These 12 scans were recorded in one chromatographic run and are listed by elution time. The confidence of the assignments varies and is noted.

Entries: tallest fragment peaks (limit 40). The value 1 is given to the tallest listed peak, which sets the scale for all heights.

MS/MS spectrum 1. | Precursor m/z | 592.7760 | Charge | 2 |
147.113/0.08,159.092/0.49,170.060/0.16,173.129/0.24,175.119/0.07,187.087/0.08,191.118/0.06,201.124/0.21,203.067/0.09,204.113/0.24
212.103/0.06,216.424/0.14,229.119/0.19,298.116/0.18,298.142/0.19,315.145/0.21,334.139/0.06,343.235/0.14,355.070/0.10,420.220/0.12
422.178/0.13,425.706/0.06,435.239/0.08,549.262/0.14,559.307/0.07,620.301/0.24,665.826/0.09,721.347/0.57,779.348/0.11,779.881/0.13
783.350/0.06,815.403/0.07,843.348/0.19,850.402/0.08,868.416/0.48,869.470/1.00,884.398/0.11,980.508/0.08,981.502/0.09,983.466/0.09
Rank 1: VELPTC[+57.0215]M[+15.9949]YR - probable
Backbone bonds with an ion: 3 of 8 | Order not shown by the fragments: V1-E2, P4-Y8
Peak identities: 175.12 -> y1, 843.35 -> y6, 422.18 -> y6^2, 229.12 -> b2, 779.35 -> y6-64, 201.12 -> a2

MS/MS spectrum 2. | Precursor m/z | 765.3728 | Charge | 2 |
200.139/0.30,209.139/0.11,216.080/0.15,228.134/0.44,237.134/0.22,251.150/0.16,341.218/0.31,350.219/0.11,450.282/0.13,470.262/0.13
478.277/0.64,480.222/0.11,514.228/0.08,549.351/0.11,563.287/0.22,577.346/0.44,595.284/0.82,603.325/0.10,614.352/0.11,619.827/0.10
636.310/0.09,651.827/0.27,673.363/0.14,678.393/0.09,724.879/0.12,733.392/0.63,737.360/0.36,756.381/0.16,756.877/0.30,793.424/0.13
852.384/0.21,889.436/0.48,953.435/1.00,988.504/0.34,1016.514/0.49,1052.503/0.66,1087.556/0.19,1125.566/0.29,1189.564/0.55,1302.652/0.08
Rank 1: DGGGGVAPGTASPPFSR - uncertain
Peak identities: 603.33 -> y5, 1016.51 -> y10, 1087.56 -> y11, 514.23 -> b7
Probable co-eluting peptide: NLLHVTDTGVGM[+15.9949]TR (2+, m/z 765.39): 228.13 -> b2, 341.22 -> b3, 478.28 -> b4, 480.22 -> y4, 577.35 -> b5, 636.31 -> y6, 678.39 -> b6, 737.36 -> y7, 793.42 -> b7, 852.38 -> y8, 953.44 -> y9, 1052.50 -> y10, 1189.56 -> y11, 1302.65 -> y12

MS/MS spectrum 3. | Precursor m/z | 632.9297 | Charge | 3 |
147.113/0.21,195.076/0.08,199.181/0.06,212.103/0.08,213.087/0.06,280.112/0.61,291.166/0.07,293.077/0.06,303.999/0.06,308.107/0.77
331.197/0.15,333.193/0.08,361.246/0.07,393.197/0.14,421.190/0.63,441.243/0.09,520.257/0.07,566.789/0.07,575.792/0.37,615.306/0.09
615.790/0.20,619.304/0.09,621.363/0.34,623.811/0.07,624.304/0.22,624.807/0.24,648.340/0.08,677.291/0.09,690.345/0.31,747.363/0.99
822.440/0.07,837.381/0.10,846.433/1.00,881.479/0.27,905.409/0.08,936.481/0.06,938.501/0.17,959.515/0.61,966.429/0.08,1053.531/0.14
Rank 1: SHESFQEM[+15.9949]DLNDDWK - probable
Backbone bonds with an ion: 4 of 14 | Order not shown by the fragments: S1-M8, D9-L10, N11-D13
Peak identities: 147.11 -> y1, 333.19 -> y2, 677.29 -> y5, 905.41 -> y7
Probable co-eluting peptide: C[+57.0215]FIVGADNVGSK (2+, m/z 633.81): 291.17 -> y3, 308.11 -> b2, 421.19 -> b3, 520.26 -> b4, 619.30 -> y6, 690.35 -> y7, 747.36 -> y8, 846.43 -> y9, 959.52 -> y10

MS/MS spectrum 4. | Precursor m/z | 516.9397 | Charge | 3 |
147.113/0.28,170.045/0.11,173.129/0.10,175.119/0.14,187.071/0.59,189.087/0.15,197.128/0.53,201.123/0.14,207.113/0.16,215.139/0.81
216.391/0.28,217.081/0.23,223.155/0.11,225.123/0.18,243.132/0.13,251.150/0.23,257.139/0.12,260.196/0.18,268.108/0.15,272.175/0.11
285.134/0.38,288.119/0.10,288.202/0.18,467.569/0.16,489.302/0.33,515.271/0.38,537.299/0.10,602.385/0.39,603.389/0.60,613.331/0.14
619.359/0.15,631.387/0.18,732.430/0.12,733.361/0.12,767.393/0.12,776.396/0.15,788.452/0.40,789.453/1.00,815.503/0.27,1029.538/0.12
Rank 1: LHISPAYTEVQYK - probable
Backbone bonds with an ion: 5 of 12 | Order not shown by the fragments: L1-H2, I3-A6, T8-E9, V10-Y12
Peak identities: 147.11 -> y1, 537.30 -> y4, 767.39 -> y6, 251.15 -> b2, 619.36 -> b6, 223.16 -> a2

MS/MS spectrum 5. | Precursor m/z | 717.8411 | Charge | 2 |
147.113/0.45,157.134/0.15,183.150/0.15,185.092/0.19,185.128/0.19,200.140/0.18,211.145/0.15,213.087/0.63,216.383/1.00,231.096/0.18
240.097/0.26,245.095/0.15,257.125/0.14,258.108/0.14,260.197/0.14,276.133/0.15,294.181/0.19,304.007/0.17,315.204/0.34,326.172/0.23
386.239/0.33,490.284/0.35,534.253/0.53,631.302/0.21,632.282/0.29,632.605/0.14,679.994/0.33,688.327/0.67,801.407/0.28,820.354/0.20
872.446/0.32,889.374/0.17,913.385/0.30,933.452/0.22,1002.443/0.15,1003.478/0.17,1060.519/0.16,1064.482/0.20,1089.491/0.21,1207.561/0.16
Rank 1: EQIMLQMEQER - probable
Backbone bonds with an ion: 5 of 10 | Order not shown by the fragments: E1-Q2, Q6-E8, Q9-R11
Peak identities: 820.35 -> y6, 933.45 -> y7, 1064.48 -> y8, 258.11 -> b2, 1003.48 -> b8, 240.10 -> b2-18

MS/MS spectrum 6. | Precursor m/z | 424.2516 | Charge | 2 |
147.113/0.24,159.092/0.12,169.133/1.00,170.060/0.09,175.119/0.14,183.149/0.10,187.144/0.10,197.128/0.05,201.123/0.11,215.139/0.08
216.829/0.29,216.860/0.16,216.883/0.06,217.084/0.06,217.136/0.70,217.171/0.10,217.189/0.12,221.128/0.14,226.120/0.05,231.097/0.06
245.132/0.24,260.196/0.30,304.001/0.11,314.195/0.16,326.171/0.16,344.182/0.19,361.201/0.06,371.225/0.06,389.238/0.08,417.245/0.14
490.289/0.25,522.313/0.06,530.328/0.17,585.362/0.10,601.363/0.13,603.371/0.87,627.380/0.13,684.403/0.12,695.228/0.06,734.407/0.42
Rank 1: LMLTELK - secure
Backbone bonds with an ion: 6 of 6 | Order not shown by the fragments: none
Peak identities: 147.11 -> y1, 260.20 -> y2, 389.24 -> y3, 490.29 -> y4, 603.37 -> y5, 734.41 -> y6, 245.13 -> b2, 371.23 -> y3-18, 585.36 -> y5-18, 217.14 -> a2, 187.14 -> internal LT-28, 197.13 -> internal LT-18, 215.14 -> internal LT, 231.10 -> internal TE, 326.17 -> internal LTE-18, 344.18 -> internal LTE

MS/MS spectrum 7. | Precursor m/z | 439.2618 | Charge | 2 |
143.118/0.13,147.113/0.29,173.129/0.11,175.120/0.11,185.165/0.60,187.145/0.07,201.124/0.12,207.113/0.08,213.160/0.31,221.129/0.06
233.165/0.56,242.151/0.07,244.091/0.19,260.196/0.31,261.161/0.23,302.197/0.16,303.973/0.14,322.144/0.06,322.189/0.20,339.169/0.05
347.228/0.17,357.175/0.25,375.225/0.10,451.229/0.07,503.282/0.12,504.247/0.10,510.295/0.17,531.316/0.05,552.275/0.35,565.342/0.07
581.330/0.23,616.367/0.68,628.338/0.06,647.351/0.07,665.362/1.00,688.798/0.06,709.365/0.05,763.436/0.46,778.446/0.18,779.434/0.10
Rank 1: VLLTEFR - secure
Backbone bonds with an ion: 6 of 6 | Order not shown by the fragments: none
Peak identities: 175.12 -> y1, 322.19 -> y2, 451.23 -> y3, 552.28 -> y4, 665.36 -> y5, 778.45 -> y6, 213.16 -> b2, 647.35 -> y5-18, 185.17 -> a2

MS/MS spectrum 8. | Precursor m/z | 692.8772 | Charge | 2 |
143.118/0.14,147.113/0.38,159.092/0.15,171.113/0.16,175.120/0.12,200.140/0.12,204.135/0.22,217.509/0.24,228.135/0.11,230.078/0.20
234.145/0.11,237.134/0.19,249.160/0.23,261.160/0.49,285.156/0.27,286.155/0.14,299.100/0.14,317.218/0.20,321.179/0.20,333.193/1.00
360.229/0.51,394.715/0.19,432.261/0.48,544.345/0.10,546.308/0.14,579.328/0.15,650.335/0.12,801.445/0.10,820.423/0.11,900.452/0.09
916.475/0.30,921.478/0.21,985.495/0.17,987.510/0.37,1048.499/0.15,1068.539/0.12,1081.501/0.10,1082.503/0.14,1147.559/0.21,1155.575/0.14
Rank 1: GLNLADQEGAVLGK - secure
Backbone bonds with an ion: 9 of 13 | Order not shown by the fragments: G1-L2, Q7-E8, G9-V11
Peak identities: 147.11 -> y1, 204.14 -> y2, 317.22 -> y3, 544.35 -> y6, 801.45 -> y8, 916.48 -> y9, 987.51 -> y10, 171.11 -> b2, 285.16 -> b3, 1068.54 -> b11, 143.12 -> a2, 228.14 -> internal GAV

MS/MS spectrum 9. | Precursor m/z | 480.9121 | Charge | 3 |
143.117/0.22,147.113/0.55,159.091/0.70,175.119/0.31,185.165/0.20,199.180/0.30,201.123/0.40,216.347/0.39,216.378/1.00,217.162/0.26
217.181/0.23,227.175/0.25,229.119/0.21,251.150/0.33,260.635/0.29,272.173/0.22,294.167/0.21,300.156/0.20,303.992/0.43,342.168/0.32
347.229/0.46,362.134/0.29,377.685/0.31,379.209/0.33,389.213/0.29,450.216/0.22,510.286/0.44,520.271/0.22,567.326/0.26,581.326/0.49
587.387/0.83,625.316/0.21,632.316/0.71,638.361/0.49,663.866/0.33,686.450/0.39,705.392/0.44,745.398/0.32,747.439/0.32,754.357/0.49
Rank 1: LHQMWLGWNQK - secure
Backbone bonds with an ion: 6 of 10 | Order not shown by the fragments: L1-H2, M4-W5, G7-W8, N9-Q10
Peak identities: 147.11 -> y1, 389.21 -> y3, 632.32 -> y5, 745.40 -> y6, 251.15 -> b2, 379.21 -> b3, 159.09 -> imm. W

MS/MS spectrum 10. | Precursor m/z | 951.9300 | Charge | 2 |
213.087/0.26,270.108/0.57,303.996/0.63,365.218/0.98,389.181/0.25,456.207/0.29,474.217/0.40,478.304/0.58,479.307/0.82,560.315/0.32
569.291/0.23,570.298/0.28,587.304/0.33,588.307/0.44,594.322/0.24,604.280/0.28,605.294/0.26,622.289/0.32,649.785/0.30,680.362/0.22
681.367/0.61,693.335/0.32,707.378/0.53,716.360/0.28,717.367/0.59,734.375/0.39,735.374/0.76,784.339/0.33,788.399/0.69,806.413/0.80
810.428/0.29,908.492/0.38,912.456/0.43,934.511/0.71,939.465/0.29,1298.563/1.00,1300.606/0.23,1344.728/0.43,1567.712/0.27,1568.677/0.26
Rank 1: VLQQGHFEEDDPDGFLG - probable
Backbone bonds with an ion: 4 of 16 | Order not shown by the fragments: V1-F7, E9-D11, P12-G14, F15-G17
Peak identities: 605.29 -> y6, 810.43 -> b7, 939.47 -> b8, 1298.56 -> b11, 649.79 -> b11^2, 784.34 -> b14^2

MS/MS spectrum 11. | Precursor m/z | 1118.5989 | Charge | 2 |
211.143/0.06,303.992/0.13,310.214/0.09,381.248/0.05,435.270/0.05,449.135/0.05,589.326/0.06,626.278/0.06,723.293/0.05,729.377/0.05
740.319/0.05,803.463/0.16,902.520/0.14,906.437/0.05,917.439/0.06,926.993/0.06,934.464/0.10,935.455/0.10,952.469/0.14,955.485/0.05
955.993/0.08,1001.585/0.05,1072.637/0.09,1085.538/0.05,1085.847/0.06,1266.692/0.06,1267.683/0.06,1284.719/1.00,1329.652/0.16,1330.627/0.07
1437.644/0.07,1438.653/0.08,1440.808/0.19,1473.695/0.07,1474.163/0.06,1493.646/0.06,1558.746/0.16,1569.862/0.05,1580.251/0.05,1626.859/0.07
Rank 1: VLNGPEGEGVPDAVVTLNSQIK - secure
Backbone bonds with an ion: 11 of 21 | Order not shown by the fragments: V1-N3, P5-E6, G9-V10, P11-D12, T16-L17, N18-K22
Peak identities: 589.33 -> y5, 803.46 -> y7, 902.52 -> y8, 1001.59 -> y9, 1072.64 -> y10, 1284.72 -> y12, 1440.81 -> y14, 1569.86 -> y15, 1626.86 -> y16, 926.99 -> y18^2, 955.49 -> y19^2, 952.47 -> b10, 1266.69 -> y12-18, 1267.68 -> y12-17, 934.46 -> b10-18, 935.46 -> b10-17, 955.99 -> y19^2 M+1

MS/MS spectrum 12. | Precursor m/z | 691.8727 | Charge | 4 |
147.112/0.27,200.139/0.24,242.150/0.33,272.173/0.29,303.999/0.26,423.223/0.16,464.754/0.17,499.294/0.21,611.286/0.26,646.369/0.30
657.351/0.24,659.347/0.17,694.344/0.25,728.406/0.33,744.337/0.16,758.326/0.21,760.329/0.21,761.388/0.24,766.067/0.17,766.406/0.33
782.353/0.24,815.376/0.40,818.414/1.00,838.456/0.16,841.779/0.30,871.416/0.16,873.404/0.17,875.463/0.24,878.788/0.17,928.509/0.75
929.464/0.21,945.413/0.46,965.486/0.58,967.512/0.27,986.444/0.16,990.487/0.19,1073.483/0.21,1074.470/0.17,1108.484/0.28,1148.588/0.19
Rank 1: IQNIGEQGHISLLGHSLGAYISTLDK - uncertain
Peak identities: 147.11 -> y1, 967.51 -> y9, 1148.59 -> y22^2, 766.07 -> y22^3, 841.78 -> y24^3, 242.15 -> b2, 766.41 -> y22^3 M+1

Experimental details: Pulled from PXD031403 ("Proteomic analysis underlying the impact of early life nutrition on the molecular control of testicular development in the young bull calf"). The sample was obtained from Bos taurus. The peptides result from digestion with trypsin. Acquired on Q Exactive with HCD.